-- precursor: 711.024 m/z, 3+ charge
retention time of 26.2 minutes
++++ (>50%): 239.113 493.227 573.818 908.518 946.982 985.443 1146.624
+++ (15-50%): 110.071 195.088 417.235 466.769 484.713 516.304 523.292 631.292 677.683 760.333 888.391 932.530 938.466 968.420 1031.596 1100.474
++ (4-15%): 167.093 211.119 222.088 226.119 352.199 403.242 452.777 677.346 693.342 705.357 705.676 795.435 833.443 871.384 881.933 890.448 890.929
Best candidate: THLDRPLVVDPQENRNNN
Estimated confidence: confident
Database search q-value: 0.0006 | Stretches of unproven order: D4-L7, N14-N18
Identified fragments:
  985.44 y8
  239.11 b2
  946.98 y16²⁺
  1146.62 b10
  493.23 y8²⁺
  573.82 b10²⁺
  466.77 b8²⁺
  968.42 y8-NH3
  484.71 y8-NH3²⁺
  417.24 b7²⁺
  760.33 y6
  932.53 b8
  938.47 y16-NH3²⁺
  1100.47 y9
  631.29 y5
  110.07 immonium H
  888.39 y7
  516.30 b9²⁺
  677.68 y17³⁺ iso1
  1031.60 b9
  890.45 y15²⁺
  705.36 prec-NH3³⁺
  352.20 b3
  677.35 y17³⁺
  226.12 PQ internal
  211.12 a2
  881.93 y15-NH3²⁺

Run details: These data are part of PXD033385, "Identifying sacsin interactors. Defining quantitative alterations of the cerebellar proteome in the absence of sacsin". The study's record names Homo sapiens and Mus musculus. Sample conditions: strain: C57BL/6; material: cerebellum; genotype: wild type; extract: whole tissue lysate (8 M urea); method: Orbitrap Exploris 480. Enzyme used for proteolysis: trypsin. MS2 fragmentation method: HCD.